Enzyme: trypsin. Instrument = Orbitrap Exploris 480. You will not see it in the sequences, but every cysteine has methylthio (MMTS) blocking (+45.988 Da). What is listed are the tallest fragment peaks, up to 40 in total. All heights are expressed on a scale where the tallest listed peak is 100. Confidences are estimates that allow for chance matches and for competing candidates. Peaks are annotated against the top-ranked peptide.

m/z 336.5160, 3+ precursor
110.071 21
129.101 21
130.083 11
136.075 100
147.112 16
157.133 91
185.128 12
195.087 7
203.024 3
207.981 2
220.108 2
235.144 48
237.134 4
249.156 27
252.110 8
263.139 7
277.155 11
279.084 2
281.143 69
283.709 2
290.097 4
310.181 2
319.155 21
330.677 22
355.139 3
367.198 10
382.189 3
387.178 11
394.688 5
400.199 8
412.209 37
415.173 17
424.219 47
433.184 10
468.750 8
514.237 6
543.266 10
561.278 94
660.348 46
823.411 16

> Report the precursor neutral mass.
From (m/z − 1.00728) × 3 we get 1006.526 Da.

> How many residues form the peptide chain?
9 residues in total.

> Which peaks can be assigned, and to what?
147.112 -> y1 +K, 367.198 -> y3 +GY, 424.219 -> y4 +G, 561.278 -> y5 +H, 281.143 -> y5(2+), 660.348 -> y6 +V, 330.677 -> y6(2+), 823.411 -> y7 +Y, 412.209 -> y7(2+), 468.750 -> y8(2+) +L, 185.128 -> b2 +AL, 129.101 -> y1-H2O, 157.133 -> a2, 195.087 -> int HG, 235.144 -> int YV-CO, 237.134 -> int VH, 252.110 -> int HGG, 263.139 -> int YV, 277.155 -> int LY, 400.199 -> int YVH, 415.173 -> int HGGY, 110.071 -> imm(H), 136.075 -> imm(Y)

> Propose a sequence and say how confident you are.
ALYVHGGYK (secure)

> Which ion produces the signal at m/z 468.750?
The peak at m/z 468.750 is the ion y8(2+), which here means the last 8 residues (LYVHGGYK), charge 2+.

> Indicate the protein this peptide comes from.
Attractin (ATRN, O75882), residues 513 to 521.